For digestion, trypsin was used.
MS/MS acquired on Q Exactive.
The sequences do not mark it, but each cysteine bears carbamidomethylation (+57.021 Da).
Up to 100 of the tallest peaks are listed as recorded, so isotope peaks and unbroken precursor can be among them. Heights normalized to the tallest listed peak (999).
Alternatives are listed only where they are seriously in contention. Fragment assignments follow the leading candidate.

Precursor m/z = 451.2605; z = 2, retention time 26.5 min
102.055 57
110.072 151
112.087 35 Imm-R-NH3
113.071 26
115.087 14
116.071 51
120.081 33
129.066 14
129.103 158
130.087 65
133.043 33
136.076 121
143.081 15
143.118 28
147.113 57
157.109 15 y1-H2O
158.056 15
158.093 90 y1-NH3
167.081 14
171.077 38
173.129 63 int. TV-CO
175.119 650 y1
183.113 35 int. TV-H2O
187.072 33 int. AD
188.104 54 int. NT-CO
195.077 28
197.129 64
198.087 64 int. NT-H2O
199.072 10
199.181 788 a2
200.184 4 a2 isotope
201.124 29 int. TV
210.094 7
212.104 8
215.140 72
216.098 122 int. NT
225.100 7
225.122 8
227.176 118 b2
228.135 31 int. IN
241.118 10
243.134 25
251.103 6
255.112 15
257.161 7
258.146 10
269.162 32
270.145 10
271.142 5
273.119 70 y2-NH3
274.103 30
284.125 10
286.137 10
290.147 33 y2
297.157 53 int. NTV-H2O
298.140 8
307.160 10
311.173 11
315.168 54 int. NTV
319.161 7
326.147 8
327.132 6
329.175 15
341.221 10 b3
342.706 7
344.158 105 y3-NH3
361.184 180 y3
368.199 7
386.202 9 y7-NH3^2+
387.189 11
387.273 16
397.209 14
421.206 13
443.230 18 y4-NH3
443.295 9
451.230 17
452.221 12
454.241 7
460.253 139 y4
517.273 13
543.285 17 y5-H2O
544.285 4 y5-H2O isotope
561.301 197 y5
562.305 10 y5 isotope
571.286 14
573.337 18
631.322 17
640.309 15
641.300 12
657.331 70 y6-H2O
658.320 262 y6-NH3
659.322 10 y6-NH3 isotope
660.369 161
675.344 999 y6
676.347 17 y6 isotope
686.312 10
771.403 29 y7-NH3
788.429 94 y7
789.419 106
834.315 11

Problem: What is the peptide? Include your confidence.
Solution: LINTVADR
How sure: 0.99
Looks chimeric with: IESGEIVR (2+), giving b2 243.134, b4 387.189, y3 387.273, y5 573.337, y6 660.369